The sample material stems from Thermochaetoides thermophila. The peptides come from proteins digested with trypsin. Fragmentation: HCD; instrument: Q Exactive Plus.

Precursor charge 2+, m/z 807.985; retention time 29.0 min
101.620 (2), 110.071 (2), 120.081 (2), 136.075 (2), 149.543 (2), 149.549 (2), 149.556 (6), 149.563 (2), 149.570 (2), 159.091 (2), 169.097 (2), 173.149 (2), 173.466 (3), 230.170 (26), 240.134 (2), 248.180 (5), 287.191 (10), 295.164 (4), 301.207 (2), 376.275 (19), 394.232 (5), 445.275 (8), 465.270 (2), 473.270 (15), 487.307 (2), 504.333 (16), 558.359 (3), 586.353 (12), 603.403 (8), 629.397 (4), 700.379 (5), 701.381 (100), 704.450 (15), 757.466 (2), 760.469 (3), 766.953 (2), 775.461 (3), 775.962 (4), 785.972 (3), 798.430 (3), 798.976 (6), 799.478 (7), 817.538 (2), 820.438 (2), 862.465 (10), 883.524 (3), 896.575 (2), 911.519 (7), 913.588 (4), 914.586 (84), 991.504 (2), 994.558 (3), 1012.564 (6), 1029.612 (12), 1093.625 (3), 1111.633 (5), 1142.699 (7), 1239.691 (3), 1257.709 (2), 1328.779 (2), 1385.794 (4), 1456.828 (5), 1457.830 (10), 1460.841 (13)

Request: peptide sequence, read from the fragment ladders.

Charge 2+ and m/z 807.985 put the neutral mass of the precursor at 1613.955 Da.

y ions in order from the C-terminus, measured from water plus a proton (19.018):
y1 376.275: +357.257 = K(+229.16)
y2 504.333: +128.058 = Q
y3 603.403: +99.070 = V
y4 704.450: +101.047 = T
y5 817.538: +113.088 = L/I
y6 914.586: +97.048 = P
y7 1029.612: +115.026 = D
y8 1142.699: +113.087 = L/I
y9 1328.779: +186.080 = W
Subtracting the last y ion from MH+: 286.18 = G with the terminal +229.16

b series, N-terminal residue first, counted from a proton (1.007):
b1 287.191: +286.184 = G with the terminal +229.16
b2 473.270: +186.079 = W
b3 586.353: +113.083 = L/I
b4 701.381: +115.028 = D
b5 798.430: +97.049 = P
b6 911.519: +113.089 = L/I
b7 1012.564: +101.045 = T
b8 1111.633: +99.069 = V
b9 1239.691: +128.058 = Q
From the last b ion to the whole peptide (MH+, less water): 357.26 = K(+229.16)

Peptide: (tmt)-GWLDPITVQK(tmt) | calculated mass: 1613.955 Da. Note that the steps do not separate L from I.

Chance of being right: 0.99
Annotated peaks: {"b4+": 701.38, "y6+": 914.59, "whole tag": 230.17, "y1+": 376.28, "y2+": 504.33, "y4+": 704.45, "b2+": 473.27, "y7+": 1029.61, "b3+": 586.35, "b1+": 287.19, "a2+": 445.28, "y3+": 603.40, "b6+": 911.52, "prec-H2O++ iso1": 799.48, "y8+": 1142.70, "prec-H2O++": 798.98, "b7+": 1012.56, "b8+": 1111.63, "b9+": 1239.69, "a3+": 558.36, "a6+": 883.52, "b5+": 798.43, "b7-H2O+": 994.56, "b8-H2O+": 1093.63, "y5+": 817.54, "y9+": 1328.78, "y2-NH3+": 487.31, "y6-H2O+": 896.58, "imm. W": 159.09}